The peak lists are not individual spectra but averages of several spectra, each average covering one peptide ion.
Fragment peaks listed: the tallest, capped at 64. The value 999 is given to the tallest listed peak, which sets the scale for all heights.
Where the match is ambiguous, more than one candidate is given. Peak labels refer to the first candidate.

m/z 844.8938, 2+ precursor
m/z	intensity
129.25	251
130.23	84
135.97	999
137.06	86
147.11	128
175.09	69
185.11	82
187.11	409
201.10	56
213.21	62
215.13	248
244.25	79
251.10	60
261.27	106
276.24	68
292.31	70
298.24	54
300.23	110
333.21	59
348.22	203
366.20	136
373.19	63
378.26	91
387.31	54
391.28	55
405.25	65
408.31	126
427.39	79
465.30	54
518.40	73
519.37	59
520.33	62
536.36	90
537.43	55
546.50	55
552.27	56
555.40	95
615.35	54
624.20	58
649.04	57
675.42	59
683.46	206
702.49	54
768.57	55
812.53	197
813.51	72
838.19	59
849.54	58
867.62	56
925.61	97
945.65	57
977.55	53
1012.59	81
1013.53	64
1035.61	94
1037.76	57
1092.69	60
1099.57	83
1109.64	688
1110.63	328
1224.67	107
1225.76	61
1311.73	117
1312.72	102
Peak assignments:
147.11 y1
261.27 y2
408.31 y3
536.36 y4
683.46 y5
812.53 y6
925.61 y7
1012.59 y8
1109.64 y9
555.40 y9^2
1224.67 y10
1311.73 y11
215.13 b2
378.26 b3
465.30 b4
129.25 y1-18
244.25 y2-17
391.28 y3-17
518.40 y4-18
1092.69 y9-17
187.11 a2
552.27 a5
849.54 a8
135.97 imm Y
813.51 y6 M+1
1013.53 y8 M+1
1110.63 y9 M+1
1225.76 y10 M+1
1312.72 y11 M+1
Sequences that fit:
1. DVYSDPSIEFQFNK [near certain, 99%]
Modified residues: none
Elemental formula: C77H109N17O26
Bonds covered: 12 of 13
Order not fixed by the main ion series: D1-V2

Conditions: Biological source: Zea mays. Frag. method: HCD. MS2 resolution: low (0.5 m/z tolerance).